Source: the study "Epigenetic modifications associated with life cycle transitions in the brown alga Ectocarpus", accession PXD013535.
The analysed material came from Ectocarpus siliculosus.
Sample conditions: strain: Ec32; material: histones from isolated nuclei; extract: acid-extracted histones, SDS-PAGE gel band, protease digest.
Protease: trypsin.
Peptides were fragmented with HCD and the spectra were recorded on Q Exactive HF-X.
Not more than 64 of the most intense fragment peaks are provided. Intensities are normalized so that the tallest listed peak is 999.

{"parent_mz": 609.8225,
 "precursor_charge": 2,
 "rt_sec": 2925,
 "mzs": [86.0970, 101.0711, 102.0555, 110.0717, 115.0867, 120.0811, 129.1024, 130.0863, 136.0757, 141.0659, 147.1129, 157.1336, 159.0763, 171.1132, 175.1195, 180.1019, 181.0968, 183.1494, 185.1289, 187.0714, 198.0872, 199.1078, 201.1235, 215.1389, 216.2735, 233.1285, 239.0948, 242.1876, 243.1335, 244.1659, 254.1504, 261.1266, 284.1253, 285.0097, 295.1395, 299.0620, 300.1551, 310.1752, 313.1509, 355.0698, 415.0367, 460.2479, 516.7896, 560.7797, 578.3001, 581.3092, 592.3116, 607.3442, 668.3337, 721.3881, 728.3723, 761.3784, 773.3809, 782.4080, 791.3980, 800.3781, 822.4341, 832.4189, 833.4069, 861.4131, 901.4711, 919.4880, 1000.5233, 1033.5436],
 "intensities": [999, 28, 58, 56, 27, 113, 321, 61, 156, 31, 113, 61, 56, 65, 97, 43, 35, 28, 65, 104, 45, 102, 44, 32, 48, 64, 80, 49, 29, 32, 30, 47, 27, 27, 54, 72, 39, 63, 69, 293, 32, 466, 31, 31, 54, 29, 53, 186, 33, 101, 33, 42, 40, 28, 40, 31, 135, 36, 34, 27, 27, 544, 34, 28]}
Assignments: 147.1129: y1 +K | 310.1752: y2 +Y | 607.3442: y5 +PSL | 721.3881: y6 +N | 822.4341: y7 +T | 919.4880: y8 +P | 460.2479: y8++ | 516.7896: y9++ +I | 187.0714: b2 +AD | 300.1551: b3 +I | 129.1024: y1-H2O | 130.0863: y1-NH3 | 901.4711: y8-H2O | 159.0763: a2 | 171.1132: int(PT-CO) | 181.0968: int(PT-H2O) | 199.1078: int(PT) | 201.1235: int(SL) | 295.1395: int(PTN-H2O) | 313.1509: int(PTN) | 86.0970: Imm-L/I | 136.0757: Imm-Y
Plausible peptides:
  ADIPTNPSLYK (high)
Theoretical neutral mass: 1217.6292 Da | Matched intensity: 64% | Bond coverage: 7 of 10 | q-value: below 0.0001 | Protein: RxLR effector protein (Esi_0022_0100, D8LIG5) | Protein's organism: Ectocarpus siliculosus | Order not shown by the fragments: A1-D2, P7-L9